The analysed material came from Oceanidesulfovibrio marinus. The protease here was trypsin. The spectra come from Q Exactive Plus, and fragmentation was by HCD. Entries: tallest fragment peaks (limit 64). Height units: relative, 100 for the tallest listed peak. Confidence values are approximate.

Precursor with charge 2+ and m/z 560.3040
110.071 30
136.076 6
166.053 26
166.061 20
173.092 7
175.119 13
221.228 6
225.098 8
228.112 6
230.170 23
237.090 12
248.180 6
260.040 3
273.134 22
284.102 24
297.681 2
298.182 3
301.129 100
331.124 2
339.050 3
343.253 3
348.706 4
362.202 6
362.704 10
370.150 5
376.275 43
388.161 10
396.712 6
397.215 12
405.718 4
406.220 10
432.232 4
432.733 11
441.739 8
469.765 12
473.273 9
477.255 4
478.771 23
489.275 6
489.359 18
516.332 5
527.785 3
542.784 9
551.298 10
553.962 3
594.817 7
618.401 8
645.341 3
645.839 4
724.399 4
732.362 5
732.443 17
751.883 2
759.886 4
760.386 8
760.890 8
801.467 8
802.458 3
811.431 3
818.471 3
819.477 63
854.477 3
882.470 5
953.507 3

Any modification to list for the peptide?
Yes; a TMT 6/10/11-plex tag on K7.

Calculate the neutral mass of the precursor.
Computed: 1118.593 Da. Method: (m/z − 1.00728) × 2.

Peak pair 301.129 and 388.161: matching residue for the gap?
Peak-to-peak difference 87.032; matches serine (S), residue mass 87.032.

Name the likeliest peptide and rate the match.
{"YHSNELK[TMT6plex]": 0.99}

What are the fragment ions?
imm H (110.071), imm Y (136.076), HS internal (225.098), intact tag (230.170), a2 (273.134), b2 (301.129), SNE internal (331.124), b3-H2O (370.150), y1 (376.275), b3 (388.161), y6-H2O^2 (469.765), y6^2 (478.771), y2 (489.359), precursor-H2O^2 (551.298), y3 (618.401), y4 (732.443), y5-H2O (801.467), y5 (819.477)

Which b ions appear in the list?
b2 and b3.